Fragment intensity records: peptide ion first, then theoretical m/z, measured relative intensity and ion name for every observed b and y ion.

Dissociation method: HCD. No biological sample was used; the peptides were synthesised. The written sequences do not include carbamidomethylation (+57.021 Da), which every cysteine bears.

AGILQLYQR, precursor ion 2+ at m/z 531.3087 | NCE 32
129.066	20	b2
175.119	140	y1
242.150	749	b3
303.178	110	y2
354.195	20	y5 2+
355.234	130	b4
410.737	50	y6 2+
466.241	410	y3
483.293	40	b5
579.325	709	y4
596.377	20	b6
707.383	999	y5
820.468	739	y6
933.552	30	y7
990.573	30	y8

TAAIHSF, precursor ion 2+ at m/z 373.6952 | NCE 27
166.086	679	y1
173.092	659	b2
244.129	60	b3
253.118	90	y2
390.177	609	y3
494.272	60	b5
503.261	150	y4
574.298	999	y5
645.336	470	y6

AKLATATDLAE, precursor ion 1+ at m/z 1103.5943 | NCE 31
200.139	410	b2
313.223	330	b3
384.261	480	b4
485.308	509	b5
556.345	490	b6
657.393	300	b7
772.420	999	b8
885.504	739	b9
956.541	629	b10

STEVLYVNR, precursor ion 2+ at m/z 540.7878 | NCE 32
175.119	210	y1
189.087	190	b2
289.162	100	y2
318.130	270	b3
332.692	20	y5 2+
388.230	240	y3
417.198	100	b4
530.282	30	b5
551.294	749	y4
664.378	999	y5
763.446	529	y6
892.489	519	y7

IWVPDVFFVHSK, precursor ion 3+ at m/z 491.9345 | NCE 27
234.145	60	y2
300.171	450	b2
309.174	40	y5 2+
371.204	120	y3
382.708	60	y6 2+
399.239	120	b3
432.242	30	y7 2+
470.272	130	y4
489.756	30	y8 2+
538.282	999	y9 2+
587.816	430	y10 2+
611.319	90	b5
617.341	280	y5
680.856	30	y11 2+
710.387	80	b6
764.409	270	y6
857.456	10	b7
863.477	100	y7
978.504	140	y8
1075.557	290	y9

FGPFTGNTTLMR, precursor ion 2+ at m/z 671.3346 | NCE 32
175.119	100	y1
205.097	40	b2
302.150	130	b3
306.159	50	y2
419.243	50	y3
520.291	80	y4
520.763	20	y9 2+
550.266	20	b5
569.290	410	y10 2+
597.800	50	y11 2+
621.339	120	y5
735.382	130	y6
792.403	729	y7
893.451	999	y8
1040.519	380	y9
1137.572	100	y10
1194.594	70	y11

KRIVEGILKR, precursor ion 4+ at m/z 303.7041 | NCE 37
175.119	999	y1
208.653	20	y3 2+
285.203	70	b2
293.705	20	y5 2+
303.214	749	y2
342.214	20	b6 2+
398.287	20	b3
416.298	420	y3
497.356	20	b4
529.382	30	y4
586.404	100	y5
626.398	20	b5
683.420	50	b6
715.446	50	y6
814.515	10	y7

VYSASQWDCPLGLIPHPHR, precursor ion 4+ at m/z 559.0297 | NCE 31
175.119	80	y1
263.139	130	b2
273.648	30	y4 2+
322.175	170	y5 2+
350.171	50	b3
378.717	10	y6 2+
379.561	150	y10 3+
409.231	310	y3
421.208	30	b4
432.905	30	y11 3+
463.770	150	y8 2+
508.240	10	b5
520.312	90	y9 2+
546.290	40	y4
568.838	350	y10 2+
636.299	80	b6
643.342	999	y5
648.853	130	y11 2+
706.367	80	y12 2+
756.426	140	y6
799.406	40	y13 2+
822.378	10	b7
869.510	50	y7
926.532	220	y8
937.405	40	b8
1039.616	40	y9
1136.669	30	y10

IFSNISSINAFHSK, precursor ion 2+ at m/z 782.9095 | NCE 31
147.113	20	y1
234.145	80	y2
261.160	310	b2
348.192	80	b3
371.204	250	y3
462.235	190	b4
495.754	20	y9 2+
518.272	110	y4
552.296	30	y10 2+
575.319	90	b5
589.309	90	y5
609.317	20	y11 2+
652.833	70	y12 2+
703.352	200	y6
726.367	50	y13 2+
816.436	130	y7
903.468	270	y8
990.500	999	y9
1103.584	180	y10
1217.627	110	y11
1304.659	360	y12
1451.728	30	y13

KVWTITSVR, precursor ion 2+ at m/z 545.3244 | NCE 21
175.119	40	y1
228.171	240	b2
361.219	40	y3
414.250	80	b3
431.743	20	y7 2+
462.267	120	y4
481.277	10	y8 2+
515.298	40	b4
575.351	110	y5
628.382	70	b5
676.399	280	y6
862.478	999	y7
915.530	20	b8
961.547	509	y8

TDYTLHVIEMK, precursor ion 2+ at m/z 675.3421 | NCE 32
147.113	619	y1
217.082	639	b2
278.153	999	y2
378.707	170	y6 2+
380.145	310	b3
407.196	240	y3
415.706	30	b7 2+
435.249	130	y7 2+
481.193	220	b4
485.773	170	y8 2+
520.280	529	y4
567.305	579	y9 2+
594.277	70	b5
602.289	30	b10 2+
619.348	410	y5
624.818	180	y10 2+
731.336	420	b6
756.407	859	y6
830.404	430	b7
869.491	480	y7
943.488	220	b8
970.539	519	y8
1072.531	440	b9
1133.602	300	y9
1203.571	80	b10
1248.629	60	y10